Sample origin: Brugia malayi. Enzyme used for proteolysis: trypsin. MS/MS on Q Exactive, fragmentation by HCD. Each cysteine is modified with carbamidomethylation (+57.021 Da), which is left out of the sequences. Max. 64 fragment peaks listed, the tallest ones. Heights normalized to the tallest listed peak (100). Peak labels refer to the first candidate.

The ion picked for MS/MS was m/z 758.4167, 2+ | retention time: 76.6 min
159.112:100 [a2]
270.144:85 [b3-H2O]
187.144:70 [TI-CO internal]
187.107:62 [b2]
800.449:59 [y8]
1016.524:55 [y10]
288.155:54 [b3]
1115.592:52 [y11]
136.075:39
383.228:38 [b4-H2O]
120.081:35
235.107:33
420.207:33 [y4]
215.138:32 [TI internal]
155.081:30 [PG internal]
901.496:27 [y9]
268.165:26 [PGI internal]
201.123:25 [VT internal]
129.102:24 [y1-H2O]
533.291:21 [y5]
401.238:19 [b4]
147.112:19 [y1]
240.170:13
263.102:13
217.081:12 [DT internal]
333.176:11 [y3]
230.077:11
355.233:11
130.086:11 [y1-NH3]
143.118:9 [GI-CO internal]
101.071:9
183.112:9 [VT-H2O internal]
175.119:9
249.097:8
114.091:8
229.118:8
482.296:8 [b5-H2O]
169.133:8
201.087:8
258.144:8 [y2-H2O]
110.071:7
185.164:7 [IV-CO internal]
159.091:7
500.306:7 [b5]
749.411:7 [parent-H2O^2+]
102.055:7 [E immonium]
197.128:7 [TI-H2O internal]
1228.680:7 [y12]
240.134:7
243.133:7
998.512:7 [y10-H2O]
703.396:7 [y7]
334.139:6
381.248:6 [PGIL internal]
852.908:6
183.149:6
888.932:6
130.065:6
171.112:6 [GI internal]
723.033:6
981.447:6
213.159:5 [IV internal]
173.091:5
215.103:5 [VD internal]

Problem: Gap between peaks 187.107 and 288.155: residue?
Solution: The match is threonine (T): gap 101.048, residue mass 101.048.

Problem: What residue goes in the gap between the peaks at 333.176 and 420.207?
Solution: Difference 87.031, in line with serine (S) (residue mass 87.032).

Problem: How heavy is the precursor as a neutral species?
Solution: 1514.819 Da, the result of (m/z minus 1.00728) times 2.

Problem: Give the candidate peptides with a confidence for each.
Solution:
1) SVTIVDTPGILSGEK (99%)

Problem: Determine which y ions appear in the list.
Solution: y1, y3, y4, y5, y7, y8, y9, y10, y11 and y12.

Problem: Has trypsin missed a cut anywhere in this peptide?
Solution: No, none.

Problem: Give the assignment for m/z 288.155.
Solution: The peak at m/z 288.155 belongs to b3, i.e. the first 3 residues (SVT), charge 1+.

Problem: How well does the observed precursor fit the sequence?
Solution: That is an error of -0.2 ppm, since the calculated m/z is 758.4169.